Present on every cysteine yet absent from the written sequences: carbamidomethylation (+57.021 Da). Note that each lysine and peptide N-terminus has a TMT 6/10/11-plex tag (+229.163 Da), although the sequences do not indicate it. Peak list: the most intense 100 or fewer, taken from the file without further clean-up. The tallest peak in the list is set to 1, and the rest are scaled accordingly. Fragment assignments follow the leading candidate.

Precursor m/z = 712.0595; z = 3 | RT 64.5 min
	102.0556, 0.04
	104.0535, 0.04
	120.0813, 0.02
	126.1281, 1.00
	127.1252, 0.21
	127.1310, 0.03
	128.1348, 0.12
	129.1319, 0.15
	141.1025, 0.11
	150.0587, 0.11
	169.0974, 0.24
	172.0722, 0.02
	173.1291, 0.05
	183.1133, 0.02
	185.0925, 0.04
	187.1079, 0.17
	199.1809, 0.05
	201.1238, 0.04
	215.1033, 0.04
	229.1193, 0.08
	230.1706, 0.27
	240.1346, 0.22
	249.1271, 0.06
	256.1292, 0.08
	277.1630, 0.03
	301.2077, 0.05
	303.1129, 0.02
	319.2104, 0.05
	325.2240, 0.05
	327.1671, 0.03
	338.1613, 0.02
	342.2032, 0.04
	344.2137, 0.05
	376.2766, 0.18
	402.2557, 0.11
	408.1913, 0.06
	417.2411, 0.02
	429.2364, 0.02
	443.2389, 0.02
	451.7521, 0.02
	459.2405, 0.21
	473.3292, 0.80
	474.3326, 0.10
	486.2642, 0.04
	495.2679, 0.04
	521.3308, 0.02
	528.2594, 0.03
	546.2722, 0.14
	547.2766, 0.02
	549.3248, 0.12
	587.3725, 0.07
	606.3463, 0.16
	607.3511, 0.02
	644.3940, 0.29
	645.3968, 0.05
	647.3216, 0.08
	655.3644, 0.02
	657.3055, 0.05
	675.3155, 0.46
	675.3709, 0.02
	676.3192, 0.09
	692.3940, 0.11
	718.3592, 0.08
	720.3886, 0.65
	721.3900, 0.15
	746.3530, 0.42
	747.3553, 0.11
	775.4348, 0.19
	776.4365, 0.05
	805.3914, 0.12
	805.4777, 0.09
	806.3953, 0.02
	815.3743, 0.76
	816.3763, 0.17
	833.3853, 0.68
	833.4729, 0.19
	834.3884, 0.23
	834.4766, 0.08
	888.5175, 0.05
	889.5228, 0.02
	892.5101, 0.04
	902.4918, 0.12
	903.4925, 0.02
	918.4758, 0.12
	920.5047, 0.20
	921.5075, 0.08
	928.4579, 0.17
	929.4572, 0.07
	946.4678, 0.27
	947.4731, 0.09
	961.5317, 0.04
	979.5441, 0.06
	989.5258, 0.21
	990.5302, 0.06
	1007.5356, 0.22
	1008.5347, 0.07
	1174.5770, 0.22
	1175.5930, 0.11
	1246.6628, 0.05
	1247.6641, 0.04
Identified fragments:
ion	m/z
y1+	376.2766
y2+	473.3292
y3+	587.3725
y4+	644.3940
y5+	775.4348
y6+	888.5175
b1+	301.2077
b2+	402.2557
b3+	549.3248
b4+	606.3463
b5+	720.3886
b6+	833.4729
b7+	920.5047
b8+	1007.5356
b11+	1246.6628
b7-H2O+	902.4918
b8-H2O+	989.5258
a3+	521.3308
a5+	692.3940
a6+	805.4777
a7+	892.5101
a8+	979.5441
PAA internal	240.1346
SPA internal	256.1292
MGN internal	303.1129
SPAA internal	327.1671
M immonium	104.0535
F immonium	120.0813
whole tag	230.1706
reporter ion	126.1281
reporter ion	127.1252
reporter ion	127.1310
reporter ion	128.1348
reporter ion	129.1319
y2+ iso1	474.3326
b4+ iso1	607.3511
y4+ iso1	645.3968
b5+ iso1	721.3900
y5+ iso1	776.4365
b6+ iso1	834.4766
y6+ iso1	889.5228
b7-H2O+ iso1	903.4925
b7+ iso1	921.5075
b8-H2O+ iso1	990.5302
b8+ iso1	1008.5347
b11+ iso1	1247.6641
Peptide: ATFGNLSSPAAIMGNPK 99%
Theoretical neutral mass: 2133.1658 Da
Share of listed intensity explained: 52%
Cleavages seen: 14 of 16
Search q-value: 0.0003
Termini: one end was not made by the enzyme

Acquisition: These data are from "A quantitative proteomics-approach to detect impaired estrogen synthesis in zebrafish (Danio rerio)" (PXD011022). Sample source (organism): Danio rerio. The sample: material: liver; time: 21 days exposure. The digest was prepared with trypsin. Source instrument: Q Exactive.